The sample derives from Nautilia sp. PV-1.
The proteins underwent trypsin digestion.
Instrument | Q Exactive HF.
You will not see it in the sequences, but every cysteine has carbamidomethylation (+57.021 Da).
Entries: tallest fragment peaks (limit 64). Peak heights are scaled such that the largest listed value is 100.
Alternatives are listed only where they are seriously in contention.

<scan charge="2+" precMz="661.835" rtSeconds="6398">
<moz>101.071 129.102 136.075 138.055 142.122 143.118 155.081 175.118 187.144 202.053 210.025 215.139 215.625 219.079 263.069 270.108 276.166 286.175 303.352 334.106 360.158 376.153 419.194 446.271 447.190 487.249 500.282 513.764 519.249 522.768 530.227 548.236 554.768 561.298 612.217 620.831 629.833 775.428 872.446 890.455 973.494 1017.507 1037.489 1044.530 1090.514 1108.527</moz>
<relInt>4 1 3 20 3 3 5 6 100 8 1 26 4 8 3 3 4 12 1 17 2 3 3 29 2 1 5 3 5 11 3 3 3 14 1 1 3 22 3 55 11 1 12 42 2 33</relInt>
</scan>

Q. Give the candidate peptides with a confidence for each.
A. TIAM[Oxidation]DLTDGLTR
P(correct): 99%

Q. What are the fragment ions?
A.
* 175.118 = y1
* 187.144 = a2
* 215.139 = b2
* 219.079 = AM[Oxidation] internal
* 263.069 = M[Oxidation]D internal
* 276.166 = y2
* 286.175 = b3
* 334.106 = AM[Oxidation]D internal
* 376.153 = M[Oxidation]DL internal
* 446.271 = y4
* 447.190 = IAM[Oxidation]D internal
* 487.249 = y9-64^2
* 519.249 = y9^2
* 522.768 = y10-64^2
* 530.227 = b5-18
* 548.236 = b5
* 554.768 = y10^2
* 561.298 = y5
* 629.833 = parent-64^2
* 775.428 = y7
* 872.446 = y8-18
* 890.455 = y8
* 973.494 = y9-64
* 1037.489 = y9
* 1044.530 = y10-64
* 1090.514 = y10-18
* 1108.527 = y10

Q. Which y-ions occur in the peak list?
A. y1, y2, y4, y5, y7, y8, y9 and y10.

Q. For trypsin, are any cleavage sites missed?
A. No, none.

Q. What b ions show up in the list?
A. b2, b3 and b5.